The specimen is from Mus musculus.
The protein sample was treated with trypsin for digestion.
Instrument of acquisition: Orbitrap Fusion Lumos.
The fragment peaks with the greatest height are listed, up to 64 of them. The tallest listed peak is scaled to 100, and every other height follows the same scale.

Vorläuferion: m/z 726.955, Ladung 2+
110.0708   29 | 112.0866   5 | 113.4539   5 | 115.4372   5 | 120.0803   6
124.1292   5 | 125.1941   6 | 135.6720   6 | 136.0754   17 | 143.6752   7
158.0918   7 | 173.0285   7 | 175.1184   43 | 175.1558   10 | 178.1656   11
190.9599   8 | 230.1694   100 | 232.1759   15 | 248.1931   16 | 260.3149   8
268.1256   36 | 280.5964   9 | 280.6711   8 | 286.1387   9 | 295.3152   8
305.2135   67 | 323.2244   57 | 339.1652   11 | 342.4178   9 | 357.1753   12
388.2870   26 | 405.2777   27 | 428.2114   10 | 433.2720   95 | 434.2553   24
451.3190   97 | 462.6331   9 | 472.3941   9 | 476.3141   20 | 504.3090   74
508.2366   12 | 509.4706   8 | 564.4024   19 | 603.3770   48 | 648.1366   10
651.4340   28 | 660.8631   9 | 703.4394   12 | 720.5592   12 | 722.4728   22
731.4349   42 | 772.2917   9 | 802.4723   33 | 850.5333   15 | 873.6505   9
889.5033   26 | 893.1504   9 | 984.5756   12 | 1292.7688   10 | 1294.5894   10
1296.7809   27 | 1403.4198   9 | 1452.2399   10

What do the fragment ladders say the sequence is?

The precursor m/z of 726.955 at charge 2+ translates to a neutral mass of 1451.895 Da.

From a start of water plus a proton (19.018), the y ions read from the C-terminal end:
y1 451.3190: +432.3012 = K(+304.21)
y2 564.4024: +113.0834 = L/I
y3 651.4340: +87.0316 = S
y4 722.4728: +71.0388 = A
y5 850.5333: +128.0605 = Q
MH+ exceeds the last y ion by 602.37, corresponding to an unread stretch

In the b series, reading runs from the N-terminus and begins at a proton (1.007):
b1 433.2720: +432.2647 = Q with the terminal +304.21
b2 504.3090: +71.0370 = A
b3 603.3770: +99.0680 = V
b4 731.4349: +128.0579 = Q
b5 802.4723: +71.0374 = A
b6 889.5033: +87.0310 = S
Final b -> MH+ less water: 545.39 = possibly K(+304.21) + L/I (order not shown)

Peptide matched to the spectrum: [+304.2071]-QAVQASIK[+304.2071], computed mass 1451.896 Da. The mass differences alone cannot distinguish L from I.

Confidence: 99%
Labelled peaks: 305.21 cleaved tag, 405.28 a1, 433.27 b1, 451.32 y1, 476.31 a2, 504.31 b2, 564.40 y2, 603.38 b3, 651.43 y3, 703.44 a4, 722.47 y4, 731.43 b4, 802.47 b5, 850.53 y5, 889.50 b6, 984.58 b7-H2O